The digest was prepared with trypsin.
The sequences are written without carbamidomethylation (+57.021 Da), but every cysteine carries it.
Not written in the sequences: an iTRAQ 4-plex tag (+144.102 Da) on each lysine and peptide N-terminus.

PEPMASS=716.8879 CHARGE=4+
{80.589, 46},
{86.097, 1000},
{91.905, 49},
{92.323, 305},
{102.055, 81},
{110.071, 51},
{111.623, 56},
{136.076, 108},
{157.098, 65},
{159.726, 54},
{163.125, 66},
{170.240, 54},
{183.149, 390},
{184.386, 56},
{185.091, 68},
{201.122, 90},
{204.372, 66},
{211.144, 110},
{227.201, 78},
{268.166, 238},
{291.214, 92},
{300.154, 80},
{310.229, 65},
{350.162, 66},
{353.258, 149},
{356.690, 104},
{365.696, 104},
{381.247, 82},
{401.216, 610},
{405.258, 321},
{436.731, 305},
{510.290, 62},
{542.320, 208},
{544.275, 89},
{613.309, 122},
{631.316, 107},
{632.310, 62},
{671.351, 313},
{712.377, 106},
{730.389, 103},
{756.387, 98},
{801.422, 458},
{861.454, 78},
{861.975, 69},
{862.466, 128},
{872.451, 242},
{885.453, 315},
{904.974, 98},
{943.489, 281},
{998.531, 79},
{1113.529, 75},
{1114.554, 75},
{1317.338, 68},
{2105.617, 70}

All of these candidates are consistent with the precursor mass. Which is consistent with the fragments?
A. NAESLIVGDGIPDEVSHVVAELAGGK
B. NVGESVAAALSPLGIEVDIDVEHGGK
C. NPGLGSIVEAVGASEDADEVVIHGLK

Option B. Counting the matched b and y ions gives 2 for A, 16 for B and 1 for C.

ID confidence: near certain
What each peak is:
86.10  Imm-L/I
102.06  Imm-E
110.07  Imm-H
157.10  int. VG
183.15  int. PL-CO
185.09  int. SP
201.12  int. LS
211.14  int. PL
268.17  int. PLG
291.21  y1
300.15  int. GIE
381.25  int. PLGI
405.26  y3
510.29  int. PLGIE
542.32  y4
544.28  b4
613.31  b5-H2O
631.32  b5
671.35  y5
712.38  y20 3+
730.39  b6
756.39  y13 2+
801.42  b7
861.45  y15 2+
872.45  b8
885.45  y7
904.97  y16 2+
943.49  b9
998.53  y8